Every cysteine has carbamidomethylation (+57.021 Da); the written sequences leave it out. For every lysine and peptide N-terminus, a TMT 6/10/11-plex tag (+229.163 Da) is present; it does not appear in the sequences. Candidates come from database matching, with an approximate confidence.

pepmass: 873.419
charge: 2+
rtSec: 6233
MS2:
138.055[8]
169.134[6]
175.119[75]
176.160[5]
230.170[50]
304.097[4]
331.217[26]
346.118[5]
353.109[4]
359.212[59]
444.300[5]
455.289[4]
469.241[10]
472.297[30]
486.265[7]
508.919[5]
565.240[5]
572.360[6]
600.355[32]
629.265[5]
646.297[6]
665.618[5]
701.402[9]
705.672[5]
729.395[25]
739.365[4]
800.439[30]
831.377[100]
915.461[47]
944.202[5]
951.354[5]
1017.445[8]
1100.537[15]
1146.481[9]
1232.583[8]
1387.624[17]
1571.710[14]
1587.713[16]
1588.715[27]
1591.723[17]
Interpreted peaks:
175.12 → y(1) +R
486.27 → y(4) +PVD
646.30 → y(5) +C
831.38 → y(7) +GQ
1017.45 → y(9) +AD
1146.48 → y(10) +E
1387.62 → y(12) +LQ
359.21 → b(1) +E
472.30 → b(2) +L
600.36 → b(3) +Q
729.40 → b(4) +E
800.44 → b(5) +A
915.46 → b(6) +D
1100.54 → b(8) +GQ
1571.71 → b(12)
469.24 → y(4)-NH3
629.27 → y(5)-NH3
331.22 → a(1)
444.30 → a(2)
572.36 → a(3)
701.40 → a(4)
346.12 → int GQC
230.17 → whole tag
Peptide call: ELQEADGQCPVDR, 0.99
Modifications: only the fixed ones | Calculated mass: 1744.8253 Da | Intensity explained: 82% | Cleavages seen: 9 of 12 | From protein: Lysophosphatidic acid phosphatase type 6 (ACP6, Q9NPH0)

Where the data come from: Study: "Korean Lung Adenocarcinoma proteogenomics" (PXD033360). The biological material was derived from Homo sapiens. The sample: material: lung tissue; clinical group: never-smoker lung adenocarcinoma without EGFR or ALK alteration; extract: tryptic peptides, high-pH reversed-phase fraction, global proteome; fraction: 22. enzyme=trypsin. Mass spectrometer Q Exactive, fragmentation HCD.